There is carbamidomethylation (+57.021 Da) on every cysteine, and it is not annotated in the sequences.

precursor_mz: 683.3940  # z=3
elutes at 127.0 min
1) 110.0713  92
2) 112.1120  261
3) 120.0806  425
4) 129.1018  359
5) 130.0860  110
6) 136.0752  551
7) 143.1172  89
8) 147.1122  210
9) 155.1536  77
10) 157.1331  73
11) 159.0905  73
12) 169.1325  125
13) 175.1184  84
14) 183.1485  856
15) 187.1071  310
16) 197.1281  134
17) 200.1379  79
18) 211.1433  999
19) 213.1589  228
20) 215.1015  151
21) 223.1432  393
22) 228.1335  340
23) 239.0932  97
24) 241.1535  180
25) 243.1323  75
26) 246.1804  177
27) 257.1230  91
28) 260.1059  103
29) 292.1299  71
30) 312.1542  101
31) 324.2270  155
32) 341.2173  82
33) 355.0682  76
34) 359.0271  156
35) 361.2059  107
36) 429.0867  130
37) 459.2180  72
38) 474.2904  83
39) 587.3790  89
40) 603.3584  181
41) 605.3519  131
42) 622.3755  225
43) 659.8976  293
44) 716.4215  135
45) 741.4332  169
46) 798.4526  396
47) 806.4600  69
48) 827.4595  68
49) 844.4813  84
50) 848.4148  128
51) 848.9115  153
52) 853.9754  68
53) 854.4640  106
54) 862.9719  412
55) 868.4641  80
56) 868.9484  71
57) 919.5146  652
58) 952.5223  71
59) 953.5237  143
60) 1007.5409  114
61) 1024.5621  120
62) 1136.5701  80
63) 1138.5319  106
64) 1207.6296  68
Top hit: [Delta:H(2)C(2)]-LALENYITALQAVPPRPR (0.35); or something else (0.65)
Fragment ions:
1) 110.0713  92 "n/a"
2) 112.1120  261 "a1"
3) 120.0806  425 "n/a"
4) 129.1018  359 "n/a"
5) 130.0860  110 "n/a"
6) 136.0752  551 "immonium Y"
7) 143.1172  89 "n/a"
8) 147.1122  210 "n/a"
9) 155.1536  77 "n/a"
10) 157.1331  73 "n/a"
11) 159.0905  73 "n/a"
12) 169.1325  125 "int(VP-28)"
13) 175.1184  84 "y1"
14) 183.1485  856 "a2"
15) 187.1071  310 "n/a"
16) 197.1281  134 "int(VP)"
17) 200.1379  79 "n/a"
18) 211.1433  999 "b2"
19) 213.1589  228 "n/a"
20) 215.1015  151 "n/a"
21) 223.1432  393 "n/a"
22) 228.1335  340 "n/a"
23) 239.0932  97 "n/a"
24) 241.1535  180 "n/a"
25) 243.1323  75 "int(LE)"
26) 246.1804  177 "n/a"
27) 257.1230  91 "n/a"
28) 260.1059  103 "n/a"
29) 292.1299  71 "n/a"
30) 312.1542  101 "n/a"
31) 324.2270  155 "b3"
32) 341.2173  82 "n/a"
33) 355.0682  76 "n/a"
34) 359.0271  156 "n/a"
35) 361.2059  107 "n/a"
36) 429.0867  130 "n/a"
37) 459.2180  72 "n/a"
38) 474.2904  83 "n/a"
39) 587.3790  89 "n/a"
40) 603.3584  181 "y11^2+"
41) 605.3519  131 "y5-17"
42) 622.3755  225 "y5"
43) 659.8976  293 "y12^2+"
44) 716.4215  135 "n/a"
45) 741.4332  169 "y13^2+"
46) 798.4526  396 "y14^2+"
47) 806.4600  69 "n/a"
48) 827.4595  68 "n/a"
49) 844.4813  84 "n/a"
50) 848.4148  128 "n/a"
51) 848.9115  153 "n/a"
52) 853.9754  68 "y15-18^2+"
53) 854.4640  106 "y15-17^2+"
54) 862.9719  412 "y15^2+"
55) 868.4641  80 "n/a"
56) 868.9484  71 "n/a"
57) 919.5146  652 "y16^2+"
58) 952.5223  71 "n/a"
59) 953.5237  143 "n/a"
60) 1007.5409  114 "n/a"
61) 1024.5621  120 "n/a"
62) 1136.5701  80 "n/a"
63) 1138.5319  106 "n/a"
64) 1207.6296  68 "n/a"

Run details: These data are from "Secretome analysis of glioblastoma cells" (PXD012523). Sampled organism(s): Homo sapiens. Conditions of this sample: strain: LN308 glioblastoma cell line; material: conditioned medium (secretome); medium: serum-free DMEM; extract: ethanol-precipitated proteins, tryptic digest. The protease here was trypsin. Peptides were fragmented with HCD and the spectra were recorded on Q Exactive.